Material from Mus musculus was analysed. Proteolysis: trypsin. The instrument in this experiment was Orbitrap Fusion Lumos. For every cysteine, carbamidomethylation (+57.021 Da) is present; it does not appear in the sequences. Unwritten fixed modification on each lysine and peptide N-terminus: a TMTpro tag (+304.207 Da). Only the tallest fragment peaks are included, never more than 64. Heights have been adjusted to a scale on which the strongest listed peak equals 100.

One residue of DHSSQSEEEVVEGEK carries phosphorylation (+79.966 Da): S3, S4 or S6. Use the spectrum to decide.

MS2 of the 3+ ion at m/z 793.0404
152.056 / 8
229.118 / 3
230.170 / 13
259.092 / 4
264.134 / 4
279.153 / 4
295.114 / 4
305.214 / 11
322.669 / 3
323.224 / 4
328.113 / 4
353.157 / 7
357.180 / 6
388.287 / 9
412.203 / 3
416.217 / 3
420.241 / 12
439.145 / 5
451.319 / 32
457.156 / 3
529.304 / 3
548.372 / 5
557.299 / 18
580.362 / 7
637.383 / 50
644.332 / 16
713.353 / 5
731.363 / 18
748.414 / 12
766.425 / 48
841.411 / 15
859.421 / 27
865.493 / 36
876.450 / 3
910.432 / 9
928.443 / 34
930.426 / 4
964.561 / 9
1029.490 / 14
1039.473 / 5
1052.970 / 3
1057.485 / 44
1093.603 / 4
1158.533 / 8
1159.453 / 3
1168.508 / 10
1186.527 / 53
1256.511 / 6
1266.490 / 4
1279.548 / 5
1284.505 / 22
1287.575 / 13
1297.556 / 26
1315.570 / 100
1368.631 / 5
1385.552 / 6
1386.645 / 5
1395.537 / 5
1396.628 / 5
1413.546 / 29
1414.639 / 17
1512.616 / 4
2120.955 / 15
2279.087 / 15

When tested against b4 at 731.363 and b5 at 859.421, the placement at S6 holds and the placement at S4 does not. ion(s): b3 at 644.332, b4 at 731.363 and b5 at 859.421 | fits: S6 | does not fit: S3. The peptide is DHSSQS(+79.97)EEEVVEGEK, with the modification on S6.

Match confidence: 95%
Interpreted peaks: 229.118 = internal-EV, 259.092 = internal-EE, 279.153 = b2^2+, 305.214 = intact tag, 322.669 = b3^2+, 357.180 = b4-18^2+, 420.241 = b1, 451.319 = y1, 529.304 = a2, 557.299 = b2, 580.362 = y2, 637.383 = y3, 644.332 = b3, 713.353 = b4-18, 731.363 = b4, 748.414 = y4-18, 766.425 = y4, 841.411 = b5-18, 859.421 = b5, 865.493 = y5, 928.443 = b6-98, 964.561 = y6, 1057.485 = b7-98, 1093.603 = y7, 1186.527 = b8-98, 1256.511 = a8, 1266.490 = b8-18, 1284.505 = b8, 1315.570 = b9-98, 1385.552 = a9, 1395.537 = b9-18, 1413.546 = b9, 1414.639 = b10-98, 1512.616 = b10